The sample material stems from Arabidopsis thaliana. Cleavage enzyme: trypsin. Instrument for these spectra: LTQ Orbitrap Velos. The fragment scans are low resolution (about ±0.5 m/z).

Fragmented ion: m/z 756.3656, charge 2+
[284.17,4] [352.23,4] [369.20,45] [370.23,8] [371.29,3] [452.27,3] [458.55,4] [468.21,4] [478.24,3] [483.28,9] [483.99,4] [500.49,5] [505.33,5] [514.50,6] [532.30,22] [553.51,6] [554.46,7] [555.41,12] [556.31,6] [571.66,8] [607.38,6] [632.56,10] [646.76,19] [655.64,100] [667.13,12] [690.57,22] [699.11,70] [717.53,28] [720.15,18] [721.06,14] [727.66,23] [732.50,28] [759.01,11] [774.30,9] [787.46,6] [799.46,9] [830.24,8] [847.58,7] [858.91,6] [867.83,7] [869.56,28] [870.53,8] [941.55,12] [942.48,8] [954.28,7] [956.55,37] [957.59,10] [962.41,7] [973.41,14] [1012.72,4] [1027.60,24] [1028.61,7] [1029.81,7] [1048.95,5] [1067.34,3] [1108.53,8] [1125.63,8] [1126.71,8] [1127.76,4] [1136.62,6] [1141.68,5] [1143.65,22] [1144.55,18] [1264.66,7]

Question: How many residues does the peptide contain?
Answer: The peptide is 14 residues long.

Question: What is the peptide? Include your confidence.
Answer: DSPANASHSLYPPR - 99%

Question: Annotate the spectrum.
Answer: 352.23: y3-NH3 | 369.20: y3 | 370.23: y3+i | 468.21: b5-NH3 | 532.30: y4 | 556.31: b6 | 571.66: y10²⁺ | 655.64: y12²⁺ | 699.11: y13²⁺ | 732.50: y6 | 869.56: y7 | 870.53: y7+i | 956.55: y8 | 957.59: y8+i | 962.41: b10-H2O | 1027.60: y9 | 1028.61: y9+i | 1125.63: b11-H2O | 1141.68: y10 | 1143.65: b11 | 1144.55: b11+i

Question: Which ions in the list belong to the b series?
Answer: b6 and b11.

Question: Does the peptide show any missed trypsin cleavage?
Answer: No missed sites.

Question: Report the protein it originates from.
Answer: Flowering time control protein FPA (FPA, Q8LPQ9), residues 589 to 602; it is shared, with other genes numbering 3.